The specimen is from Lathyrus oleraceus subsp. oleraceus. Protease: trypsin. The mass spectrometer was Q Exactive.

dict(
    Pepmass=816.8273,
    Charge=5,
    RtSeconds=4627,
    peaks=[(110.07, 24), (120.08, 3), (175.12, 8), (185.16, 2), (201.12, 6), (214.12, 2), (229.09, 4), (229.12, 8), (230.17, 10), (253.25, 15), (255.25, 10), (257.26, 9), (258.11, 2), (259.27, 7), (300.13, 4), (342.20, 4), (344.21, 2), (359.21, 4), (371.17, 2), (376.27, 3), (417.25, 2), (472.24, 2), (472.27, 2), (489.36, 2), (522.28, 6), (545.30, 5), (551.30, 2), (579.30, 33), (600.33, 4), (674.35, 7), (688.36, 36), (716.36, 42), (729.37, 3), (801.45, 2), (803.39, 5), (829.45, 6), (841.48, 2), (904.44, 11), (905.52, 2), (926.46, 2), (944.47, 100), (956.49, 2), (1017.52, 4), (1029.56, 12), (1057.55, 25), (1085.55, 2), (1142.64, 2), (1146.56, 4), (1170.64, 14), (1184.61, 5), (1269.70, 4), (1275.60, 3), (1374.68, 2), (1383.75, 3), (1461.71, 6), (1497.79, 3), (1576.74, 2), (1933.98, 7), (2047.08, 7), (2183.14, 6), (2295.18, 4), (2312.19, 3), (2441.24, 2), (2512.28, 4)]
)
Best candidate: [+229.1629]-EYGHIDILVNNAAEQHLK[+229.1629]DSVEEITEEQLER, 0.99
PTMs: a TMT 6/10/11-plex tag on the N-terminus and a TMT 6/10/11-plex tag on K18
Formula: C171[13C]8H285N45[15N]2O61
Calculated monoisotopic mass: 4079.0853 Da
Precursor error: +3.6 ppm
Explained intensity: 84%
Backbone bonds with an ion: 28 of 30
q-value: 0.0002
Protein: NADPH-dependent aldehyde reductase 1 (KIW84_040221, A0A9D4X4R2)
Residues: 123-153
Organism: Pisum sativum
Neutral mass: 4079.100 Da
Order not fixed by the main ion series: Q15-H16, L29-E30
Assignments:
- y_1, 175.12
- y_3, 417.25
- y_4, 545.30
- y_5, 674.35
- y_6, 803.39
- y_7, 904.44
- y_8, 1017.52
- y_9, 1146.56
- y_10, 1275.60
- y_11, 1374.68
- y_12, 1461.71
- y_13, 1576.74
- y_14, 1933.98
- y_15, 2047.08
- y_17, 2312.19
- y_18, 2441.24
- y_19, 2512.28
- b_1, 359.21
- b_2, 522.28
- b_3, 579.30
- b_4, 716.36
- b_5, 829.45
- b_6, 944.47
- b_7, 1057.55
- b_8, 1170.64
- b_9, 1269.70
- b_10, 1383.75
- b_11, 1497.79
- y_17-NH3, 2295.18
- b_6-H2O, 926.46
- a_3, 551.30
- a_4, 688.36
- a_5, 801.45
- a_7, 1029.56
- a_8, 1142.64
- int(ID-CO), 201.12
- int(VN), 214.12
- int(NN), 229.09
- int(ID), 229.12
- int(EQ), 258.11
- int(NNA), 300.13
- int(IDI), 342.20
- int(NNAA), 371.17
- imm. H, 110.07
- whole tag, 230.17